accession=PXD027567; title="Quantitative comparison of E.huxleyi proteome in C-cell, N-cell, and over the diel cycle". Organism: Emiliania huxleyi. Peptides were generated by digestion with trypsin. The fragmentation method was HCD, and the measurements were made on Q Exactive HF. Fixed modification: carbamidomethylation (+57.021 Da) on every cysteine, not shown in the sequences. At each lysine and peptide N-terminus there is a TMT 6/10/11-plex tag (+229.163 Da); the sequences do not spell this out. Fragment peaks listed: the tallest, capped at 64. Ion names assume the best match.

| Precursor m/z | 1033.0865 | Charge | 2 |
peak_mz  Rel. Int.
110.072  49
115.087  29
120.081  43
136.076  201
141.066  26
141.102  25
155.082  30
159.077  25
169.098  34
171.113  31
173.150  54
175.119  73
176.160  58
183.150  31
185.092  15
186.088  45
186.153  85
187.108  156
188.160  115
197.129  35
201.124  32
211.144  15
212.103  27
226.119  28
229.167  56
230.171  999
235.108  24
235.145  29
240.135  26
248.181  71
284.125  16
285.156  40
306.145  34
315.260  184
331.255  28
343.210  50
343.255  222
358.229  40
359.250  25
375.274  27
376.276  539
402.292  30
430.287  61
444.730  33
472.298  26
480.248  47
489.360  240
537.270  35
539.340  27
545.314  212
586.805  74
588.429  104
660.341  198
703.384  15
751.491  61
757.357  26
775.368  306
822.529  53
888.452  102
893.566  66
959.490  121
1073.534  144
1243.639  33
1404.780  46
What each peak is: 376.28 y1 +K | 489.36 y2 +I | 588.43 y3 +V | 751.49 y4 +Y | 822.53 y5 +A | 893.57 y6 +A | 343.26 b1 +L | 430.29 b2 +S | 545.31 b3 +D | 660.34 b4 +D | 775.37 b5 +D | 888.45 b6 +I | 959.49 b7 +A | 1073.53 b8 +N | 1243.64 b10 +VA | 359.25 y1-NH3 | 757.36 b5-H2O | 315.26 a1 | 402.29 a2 | 171.11 internal-VA | 186.09 internal-AN | 235.11 internal-AY | 285.16 internal-ANV | 306.15 internal-AAY | 136.08 immonium Y | 230.17 cleaved tag
Sequences that fit: {"LSDDDIANVAAYVIK": "99%"}
Mods: only the fixed ones | Chemical formula: C87[13C]8H155N19[15N]2O29 | Calculated monoisotopic mass: 2064.1509 Da | Intensity explained: 72% | Measured neutral mass: 2064.158 Da